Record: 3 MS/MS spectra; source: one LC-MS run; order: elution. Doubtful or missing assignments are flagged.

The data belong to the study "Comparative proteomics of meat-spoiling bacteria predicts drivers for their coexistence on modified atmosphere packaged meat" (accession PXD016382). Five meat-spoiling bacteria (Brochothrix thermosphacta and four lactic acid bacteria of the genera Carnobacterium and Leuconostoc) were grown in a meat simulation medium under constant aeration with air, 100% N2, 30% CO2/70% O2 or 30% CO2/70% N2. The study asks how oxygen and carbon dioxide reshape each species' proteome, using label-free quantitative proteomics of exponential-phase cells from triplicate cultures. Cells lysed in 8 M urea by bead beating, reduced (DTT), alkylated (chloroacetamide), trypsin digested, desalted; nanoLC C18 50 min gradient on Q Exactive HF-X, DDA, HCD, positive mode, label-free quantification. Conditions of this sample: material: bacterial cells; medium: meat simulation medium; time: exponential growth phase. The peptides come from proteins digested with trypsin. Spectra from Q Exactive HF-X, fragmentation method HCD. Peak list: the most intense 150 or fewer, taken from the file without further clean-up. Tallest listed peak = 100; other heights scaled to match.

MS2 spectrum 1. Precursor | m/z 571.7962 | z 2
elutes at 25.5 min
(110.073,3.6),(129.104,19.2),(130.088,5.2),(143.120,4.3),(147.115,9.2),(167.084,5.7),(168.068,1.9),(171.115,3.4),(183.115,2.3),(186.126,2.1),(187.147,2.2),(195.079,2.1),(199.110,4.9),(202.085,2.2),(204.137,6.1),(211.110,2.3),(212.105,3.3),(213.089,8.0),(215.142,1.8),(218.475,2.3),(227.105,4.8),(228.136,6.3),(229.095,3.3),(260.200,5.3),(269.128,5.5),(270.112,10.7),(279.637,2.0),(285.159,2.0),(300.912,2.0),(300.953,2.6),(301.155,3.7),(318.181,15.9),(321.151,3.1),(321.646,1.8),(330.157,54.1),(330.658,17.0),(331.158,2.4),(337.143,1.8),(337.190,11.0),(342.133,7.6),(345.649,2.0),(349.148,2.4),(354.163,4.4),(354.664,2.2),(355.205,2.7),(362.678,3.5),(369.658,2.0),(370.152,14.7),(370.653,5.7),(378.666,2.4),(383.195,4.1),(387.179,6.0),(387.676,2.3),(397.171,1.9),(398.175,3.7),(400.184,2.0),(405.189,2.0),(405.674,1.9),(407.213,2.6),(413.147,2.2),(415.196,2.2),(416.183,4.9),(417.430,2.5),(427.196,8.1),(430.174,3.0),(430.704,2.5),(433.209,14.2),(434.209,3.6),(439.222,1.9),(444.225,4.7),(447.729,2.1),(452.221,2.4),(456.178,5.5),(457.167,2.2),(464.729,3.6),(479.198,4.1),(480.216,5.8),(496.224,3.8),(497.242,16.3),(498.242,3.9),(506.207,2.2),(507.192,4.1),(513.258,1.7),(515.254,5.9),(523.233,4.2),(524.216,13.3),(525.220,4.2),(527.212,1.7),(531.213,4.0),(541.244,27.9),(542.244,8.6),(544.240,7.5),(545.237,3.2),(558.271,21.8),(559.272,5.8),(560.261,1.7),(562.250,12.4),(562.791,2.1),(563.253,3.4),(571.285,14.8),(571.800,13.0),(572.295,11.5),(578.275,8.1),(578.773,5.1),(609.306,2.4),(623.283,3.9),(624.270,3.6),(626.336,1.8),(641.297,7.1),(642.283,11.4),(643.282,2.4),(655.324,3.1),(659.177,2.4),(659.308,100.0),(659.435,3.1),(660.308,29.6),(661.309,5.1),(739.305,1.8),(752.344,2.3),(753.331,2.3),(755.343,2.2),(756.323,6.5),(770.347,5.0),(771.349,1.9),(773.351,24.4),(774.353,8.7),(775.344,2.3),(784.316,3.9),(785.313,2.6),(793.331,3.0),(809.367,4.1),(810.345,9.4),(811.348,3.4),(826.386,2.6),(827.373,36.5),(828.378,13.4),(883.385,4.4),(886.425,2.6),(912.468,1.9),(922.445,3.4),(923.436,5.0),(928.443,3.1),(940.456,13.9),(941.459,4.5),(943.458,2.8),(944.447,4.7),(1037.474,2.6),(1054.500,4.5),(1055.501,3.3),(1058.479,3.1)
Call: LTN(deam)HETGEIK, uncertain, 60%
Neutral mass: 1141.578 Da
Fragment assignments: 110.073 imm. H, 129.104 y1-18, 130.088 y1-17, 147.115 y1, 187.147 a2, 215.142 b2, 260.200 y2, 407.213 y7(2+), 464.729 y8(2+), 515.254 y9(2+), 562.791 precursor-18(2+), 883.385 b8, 928.443 y8

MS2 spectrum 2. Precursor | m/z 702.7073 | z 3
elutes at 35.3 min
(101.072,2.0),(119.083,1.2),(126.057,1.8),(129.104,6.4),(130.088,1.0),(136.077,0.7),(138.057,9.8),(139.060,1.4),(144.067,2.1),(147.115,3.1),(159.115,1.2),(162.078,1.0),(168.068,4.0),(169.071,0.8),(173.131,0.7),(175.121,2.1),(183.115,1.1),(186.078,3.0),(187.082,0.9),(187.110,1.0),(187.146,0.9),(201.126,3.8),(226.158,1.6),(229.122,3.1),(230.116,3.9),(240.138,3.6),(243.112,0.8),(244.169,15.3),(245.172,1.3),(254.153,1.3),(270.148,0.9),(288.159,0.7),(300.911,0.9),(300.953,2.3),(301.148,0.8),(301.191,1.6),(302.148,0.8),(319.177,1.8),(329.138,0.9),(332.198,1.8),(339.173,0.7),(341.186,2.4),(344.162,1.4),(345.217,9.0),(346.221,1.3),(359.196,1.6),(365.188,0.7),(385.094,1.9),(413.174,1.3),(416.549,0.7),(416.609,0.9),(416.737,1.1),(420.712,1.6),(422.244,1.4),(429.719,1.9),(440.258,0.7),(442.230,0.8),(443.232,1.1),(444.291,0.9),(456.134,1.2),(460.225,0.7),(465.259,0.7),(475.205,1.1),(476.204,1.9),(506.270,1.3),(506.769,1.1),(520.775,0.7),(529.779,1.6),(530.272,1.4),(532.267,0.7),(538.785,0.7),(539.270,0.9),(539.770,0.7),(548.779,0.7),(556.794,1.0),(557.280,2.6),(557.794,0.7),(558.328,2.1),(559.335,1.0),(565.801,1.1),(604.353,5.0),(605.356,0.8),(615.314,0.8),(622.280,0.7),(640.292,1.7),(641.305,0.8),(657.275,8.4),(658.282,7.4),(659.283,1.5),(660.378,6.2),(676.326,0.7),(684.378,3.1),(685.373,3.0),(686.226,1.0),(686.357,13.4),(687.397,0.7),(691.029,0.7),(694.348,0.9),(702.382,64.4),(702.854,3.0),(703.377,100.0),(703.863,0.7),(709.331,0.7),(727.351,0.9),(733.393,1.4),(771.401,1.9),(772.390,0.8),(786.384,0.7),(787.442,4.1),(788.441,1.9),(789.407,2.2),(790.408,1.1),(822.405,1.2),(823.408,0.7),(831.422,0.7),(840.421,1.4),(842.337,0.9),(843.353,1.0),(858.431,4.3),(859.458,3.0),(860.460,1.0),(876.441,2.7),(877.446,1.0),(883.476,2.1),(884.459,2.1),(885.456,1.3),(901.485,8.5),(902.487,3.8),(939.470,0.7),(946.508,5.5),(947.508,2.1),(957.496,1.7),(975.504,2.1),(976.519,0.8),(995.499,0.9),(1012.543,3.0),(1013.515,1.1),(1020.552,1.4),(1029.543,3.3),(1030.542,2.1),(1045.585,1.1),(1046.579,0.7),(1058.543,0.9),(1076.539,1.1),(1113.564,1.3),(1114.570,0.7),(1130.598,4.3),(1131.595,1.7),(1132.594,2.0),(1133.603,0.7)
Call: EKTDTTLSVTQNTQNVTPK picked at isotope +1, secure, 99%
Neutral mass: 2105.100 Da (M+1 peak)
Fragment assignments: 101.072 imm. Q, 129.104 y1-18, 130.088 y1-17, 147.115 y1, 226.158 y2-18, 240.138 b2-18, 244.169 y2, 245.172 y2 iso1, 270.148 int(SVT-18), 288.159 int(SVT), 341.186 b3-18, 344.162 int(TQN), 345.217 y3, 346.221 y3 iso1, 359.196 b3, 429.719 b8-18(2+), 443.232 int(VTQN), 444.291 y4, 506.270 y9-18(2+), 506.769 y9-18(2+) iso1, 529.779 b10-18(2+), 530.272 b10-17(2+), 538.785 b10(2+), 556.794 y10-18(2+), 557.280 y10-17(2+), 558.328 y5, 559.335 y5 iso1, 565.801 y10(2+), 676.326 b6, 771.401 b7-18, 772.390 b7-17, 787.442 y7, 788.441 y7 iso1, 789.407 b7, 790.408 b7 iso1, 822.405 b15-18(2+), 858.431 b8-18, 876.441 b8, 877.446 b8 iso1, 883.476 y8-18, 884.459 y8-17, 885.456 y8-17 iso1, 901.485 y8, 902.487 y8 iso1, 957.496 b9-18, 975.504 b9, 1029.543 y9, 1030.542 y9 iso1, 1058.543 b10-18, 1113.564 y10-17, 1114.570 y10-17 iso1, 1130.598 y10, 1131.595 y10 iso1, 1132.594 y10 iso2, 1133.603 y10 iso3

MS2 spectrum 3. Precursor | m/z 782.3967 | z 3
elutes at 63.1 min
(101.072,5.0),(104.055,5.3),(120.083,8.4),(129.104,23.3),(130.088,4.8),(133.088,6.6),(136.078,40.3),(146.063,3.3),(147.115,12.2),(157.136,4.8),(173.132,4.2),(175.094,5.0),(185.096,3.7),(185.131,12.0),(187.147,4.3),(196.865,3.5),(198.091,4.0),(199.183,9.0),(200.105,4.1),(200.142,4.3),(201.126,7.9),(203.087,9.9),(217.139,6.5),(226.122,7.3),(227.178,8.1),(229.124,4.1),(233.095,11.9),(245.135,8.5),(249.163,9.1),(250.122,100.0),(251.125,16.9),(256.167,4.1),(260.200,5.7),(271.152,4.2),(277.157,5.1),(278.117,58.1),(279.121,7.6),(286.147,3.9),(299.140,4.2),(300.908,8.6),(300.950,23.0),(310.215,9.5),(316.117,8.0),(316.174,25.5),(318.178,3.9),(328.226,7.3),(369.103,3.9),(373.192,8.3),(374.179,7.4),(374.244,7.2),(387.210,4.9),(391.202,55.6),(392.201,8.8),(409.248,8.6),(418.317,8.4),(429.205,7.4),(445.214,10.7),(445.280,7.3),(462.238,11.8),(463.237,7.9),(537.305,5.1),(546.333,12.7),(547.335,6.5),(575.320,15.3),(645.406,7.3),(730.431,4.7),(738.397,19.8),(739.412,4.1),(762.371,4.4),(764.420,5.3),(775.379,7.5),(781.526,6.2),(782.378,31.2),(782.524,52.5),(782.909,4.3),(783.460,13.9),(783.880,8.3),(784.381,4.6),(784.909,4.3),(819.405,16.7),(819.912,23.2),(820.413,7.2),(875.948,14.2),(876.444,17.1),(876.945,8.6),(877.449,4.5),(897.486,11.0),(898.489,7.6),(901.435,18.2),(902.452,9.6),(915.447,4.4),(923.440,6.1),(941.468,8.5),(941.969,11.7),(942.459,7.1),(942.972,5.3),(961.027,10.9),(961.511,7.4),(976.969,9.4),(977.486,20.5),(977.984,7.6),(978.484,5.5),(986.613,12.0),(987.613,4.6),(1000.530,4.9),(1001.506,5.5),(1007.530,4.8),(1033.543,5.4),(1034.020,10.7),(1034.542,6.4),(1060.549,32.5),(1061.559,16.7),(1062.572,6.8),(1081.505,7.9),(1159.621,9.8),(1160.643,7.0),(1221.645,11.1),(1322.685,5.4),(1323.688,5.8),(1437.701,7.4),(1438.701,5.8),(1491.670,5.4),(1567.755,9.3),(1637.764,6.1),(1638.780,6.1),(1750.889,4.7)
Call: NYLAMLAEDYVYDHVTANLK picked at isotope +2, secure, 99%
Neutral mass: 2344.168 Da (M+2 peak)
Fragment assignments: 104.055 imm. M, 129.104 y1-18, 130.088 y1-17, 136.078 imm. Y, 147.115 y1, 157.136 int(LA-28), 173.132 int(VT-28), 175.094 int(AM-28), 185.131 int(LA), 201.126 int(VT), 203.087 int(AM), 217.139 int(ML-28), 245.135 int(ML), 249.163 int(YL-28), 250.122 a2, 251.125 a2 iso1, 260.200 y2, 277.157 int(YL), 278.117 b2, 279.121 b2 iso1, 316.117 int(AED), 316.174 int(LAM), 373.192 b3-18, 374.179 b3-17, 374.244 y3, 387.210 int(AMLA), 391.202 b3, 429.205 int(LAED), 445.214 b4-17, 445.280 y4, 462.238 b4, 546.333 y5, 547.335 y5 iso1, 645.406 y6, 775.379 y13-17(2+), 819.405 y14(2+), 819.912 y14(2+) iso1, 820.413 y14(2+) iso2, 875.948 y15(2+), 876.444 y15(2+) iso1, 876.945 y15(2+) iso2, 877.449 y15(2+) iso3, 897.486 y8, 898.489 y8 iso1, 941.468 y16(2+), 941.969 y16(2+) iso1, 976.969 y17(2+), 1033.543 y18(2+), 1060.549 y9, 1061.559 y9 iso1, 1159.621 y10, 1322.685 y11, 1323.688 y11 iso1, 1437.701 y12, 1438.701 y12 iso1, 1750.889 y15